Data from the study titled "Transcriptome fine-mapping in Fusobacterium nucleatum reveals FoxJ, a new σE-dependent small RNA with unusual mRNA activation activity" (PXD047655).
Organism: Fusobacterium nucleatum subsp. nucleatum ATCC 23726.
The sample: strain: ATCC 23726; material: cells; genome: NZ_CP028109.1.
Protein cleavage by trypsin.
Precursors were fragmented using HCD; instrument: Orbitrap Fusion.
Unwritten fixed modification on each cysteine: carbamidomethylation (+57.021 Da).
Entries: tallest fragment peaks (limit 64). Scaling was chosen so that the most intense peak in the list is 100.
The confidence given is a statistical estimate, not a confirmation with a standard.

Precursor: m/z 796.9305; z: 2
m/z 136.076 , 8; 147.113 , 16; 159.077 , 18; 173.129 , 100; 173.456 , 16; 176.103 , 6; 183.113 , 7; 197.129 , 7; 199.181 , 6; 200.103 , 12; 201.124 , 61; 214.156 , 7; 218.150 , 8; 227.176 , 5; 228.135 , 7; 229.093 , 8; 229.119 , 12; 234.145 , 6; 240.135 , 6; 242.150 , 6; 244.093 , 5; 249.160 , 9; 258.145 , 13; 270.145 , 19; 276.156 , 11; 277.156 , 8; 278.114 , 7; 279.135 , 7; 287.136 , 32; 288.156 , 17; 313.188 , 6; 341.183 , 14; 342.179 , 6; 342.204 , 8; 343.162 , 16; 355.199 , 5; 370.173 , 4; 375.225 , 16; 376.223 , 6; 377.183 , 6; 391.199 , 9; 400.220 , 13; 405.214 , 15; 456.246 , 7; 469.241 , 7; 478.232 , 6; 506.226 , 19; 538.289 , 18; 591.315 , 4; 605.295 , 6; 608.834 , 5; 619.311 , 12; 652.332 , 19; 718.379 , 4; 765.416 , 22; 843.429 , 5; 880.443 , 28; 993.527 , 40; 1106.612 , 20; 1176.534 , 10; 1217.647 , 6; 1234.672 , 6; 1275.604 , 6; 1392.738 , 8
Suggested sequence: TVSAQIIDLNYVEK 0.99
Modifications: none
Elemental formula: C71H117N17O24
Theoretical neutral mass: 1591.8457 Da
Bonds covered: 12 of 13
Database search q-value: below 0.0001
Protein: inorganic diphosphatase (HMPREF0397_1038, D5RCV3)
Precursor neutral mass: 1591.846 Da
Stretches of unproven order: T1-V2
Peak identities: y1 +K at 147.113; y2 +E at 276.156; y3 +V at 375.225; y4 +Y at 538.289; y5 +N at 652.332; y6 +L at 765.416; y7 +D at 880.443; y8 +I at 993.527; y9 +I at 1106.612; y10 +Q at 1234.672; y12 +SA at 1392.738; b2 +TV at 201.124; b3 +S at 288.156; y2-H2O at 258.145; y10-NH3 at 1217.647; y10-H2O++ at 608.834; b2-H2O at 183.113; b3-H2O at 270.145; b4-H2O at 341.183; b5-H2O at 469.241; a2 at 173.129; internal SA at 159.077; internal II-CO at 199.181; internal AQ at 200.103; internal QI-CO at 214.156; internal II at 227.176; internal LN at 228.135; internal ID at 229.119; internal QI at 242.150; internal NY at 278.114; internal SAQ at 287.136; internal AQI at 313.188; internal IID at 342.204; internal DLN at 343.162; internal NYV at 377.183; internal LNY at 391.199; internal SAQI at 400.220; internal IDLN at 456.246; internal DLNY at 506.226; imm Y at 136.076